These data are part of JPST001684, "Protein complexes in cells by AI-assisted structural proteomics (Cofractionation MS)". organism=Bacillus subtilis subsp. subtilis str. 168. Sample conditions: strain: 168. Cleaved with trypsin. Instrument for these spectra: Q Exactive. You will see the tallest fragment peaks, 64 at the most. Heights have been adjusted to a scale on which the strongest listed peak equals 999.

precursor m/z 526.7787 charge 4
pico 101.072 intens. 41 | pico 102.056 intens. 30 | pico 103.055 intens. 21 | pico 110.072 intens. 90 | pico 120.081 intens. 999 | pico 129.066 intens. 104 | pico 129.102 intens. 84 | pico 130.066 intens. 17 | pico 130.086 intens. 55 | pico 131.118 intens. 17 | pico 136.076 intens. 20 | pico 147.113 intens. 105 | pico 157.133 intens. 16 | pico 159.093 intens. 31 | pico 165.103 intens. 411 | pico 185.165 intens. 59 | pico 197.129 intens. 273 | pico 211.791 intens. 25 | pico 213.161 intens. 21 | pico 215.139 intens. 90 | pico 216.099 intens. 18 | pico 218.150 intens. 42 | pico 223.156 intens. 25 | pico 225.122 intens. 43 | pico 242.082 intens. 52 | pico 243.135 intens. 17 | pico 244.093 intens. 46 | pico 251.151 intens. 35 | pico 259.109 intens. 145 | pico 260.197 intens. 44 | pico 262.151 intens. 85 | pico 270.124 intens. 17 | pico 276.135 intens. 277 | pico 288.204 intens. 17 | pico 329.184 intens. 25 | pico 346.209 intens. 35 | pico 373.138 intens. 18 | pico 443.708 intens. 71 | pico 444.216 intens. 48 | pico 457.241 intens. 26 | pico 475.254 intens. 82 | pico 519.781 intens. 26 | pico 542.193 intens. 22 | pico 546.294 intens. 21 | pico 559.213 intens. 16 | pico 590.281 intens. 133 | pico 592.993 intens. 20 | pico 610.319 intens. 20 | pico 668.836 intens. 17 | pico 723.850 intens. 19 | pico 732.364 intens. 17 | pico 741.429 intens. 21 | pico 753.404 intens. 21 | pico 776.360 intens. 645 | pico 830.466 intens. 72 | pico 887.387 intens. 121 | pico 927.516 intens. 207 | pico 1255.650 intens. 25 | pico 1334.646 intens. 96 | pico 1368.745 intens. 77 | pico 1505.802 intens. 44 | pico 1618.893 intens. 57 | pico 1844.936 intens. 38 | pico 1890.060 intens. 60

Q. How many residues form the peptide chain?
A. Peptide length = 18 residues.

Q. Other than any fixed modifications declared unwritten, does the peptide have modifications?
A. No modifications to list.

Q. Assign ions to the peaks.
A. 147.113 = y1, 260.197 = y2, 830.466 = y7, 927.516 = y8, 1255.650 = y11, 1368.745 = y12, 1505.802 = y13, 753.404 = y13 2+, 1618.893 = y14, 243.135 = b2, 129.102 = y1-H2O, 130.086 = y1-NH3, 519.781 = y9-NH3 2+, 225.122 = b2-H2O, 102.056 = a1, 215.139 = a2, 329.184 = a3, 101.072 = imm(Q), 110.072 = imm(H)

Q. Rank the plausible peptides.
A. EINEIHIAEQPPSKEELK
Confidence in the match: 0.99
Other possibilities: nothing close

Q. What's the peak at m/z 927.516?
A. The peak at m/z 927.516 is y8: the last 8 residues (PPSKEELK), charge 1+.